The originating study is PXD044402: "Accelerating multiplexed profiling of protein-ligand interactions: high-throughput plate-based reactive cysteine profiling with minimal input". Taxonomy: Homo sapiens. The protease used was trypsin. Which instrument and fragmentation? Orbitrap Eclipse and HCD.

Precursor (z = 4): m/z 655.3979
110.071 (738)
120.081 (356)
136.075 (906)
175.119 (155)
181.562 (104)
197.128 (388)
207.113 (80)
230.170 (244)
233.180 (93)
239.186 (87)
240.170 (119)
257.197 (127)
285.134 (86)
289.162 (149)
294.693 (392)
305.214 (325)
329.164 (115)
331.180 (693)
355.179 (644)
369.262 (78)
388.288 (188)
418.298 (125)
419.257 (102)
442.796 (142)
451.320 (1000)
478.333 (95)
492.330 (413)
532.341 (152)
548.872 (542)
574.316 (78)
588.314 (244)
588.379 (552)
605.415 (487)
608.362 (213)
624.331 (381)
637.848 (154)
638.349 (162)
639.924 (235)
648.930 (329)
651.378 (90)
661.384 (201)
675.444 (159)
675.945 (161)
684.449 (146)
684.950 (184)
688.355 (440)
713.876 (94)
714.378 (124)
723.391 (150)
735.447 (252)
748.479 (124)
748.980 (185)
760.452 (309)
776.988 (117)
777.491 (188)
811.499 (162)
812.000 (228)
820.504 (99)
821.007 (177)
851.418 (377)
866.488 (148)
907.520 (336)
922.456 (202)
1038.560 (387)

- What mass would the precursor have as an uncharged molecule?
  2617.562 Da, which is the difference m/z − 1.00728 multiplied by 4.

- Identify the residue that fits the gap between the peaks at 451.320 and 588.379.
  The two peaks differ by 137.059; this matches histidine (H), residue mass 137.059.

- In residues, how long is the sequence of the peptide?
  The peptide has 15 residues.

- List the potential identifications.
  [+304.2071]-K[+304.2071]FVLLSAQGSLMFHK[+304.2071]
How sure: 99%

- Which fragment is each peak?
  - imm H, 110.071
- imm F, 120.081
- int. FH, 285.134
- y2^2, 294.693
- whole tag, 305.214
- b1^2, 369.262
- b2^2, 442.796
- y1, 451.320
- b3^2, 492.330
- b4^2, 548.872
- y2, 588.379
- b5^2, 605.415
- b6-H2O^2, 639.924
- b6^2, 648.930
- b7-H2O^2, 675.444
- b7-H2O^2 M+1, 675.945
- b7^2, 684.449
- b7^2 M+1, 684.950
- y3, 735.447
- b8^2, 748.479
- b8^2 M+1, 748.980
- b9^2, 776.988
- b9^2 M+1, 777.491
- b10-H2O^2, 811.499
- b10-H2O^2 M+1, 812.000
- b10^2, 820.504
- b10^2 M+1, 821.007
- y4, 866.488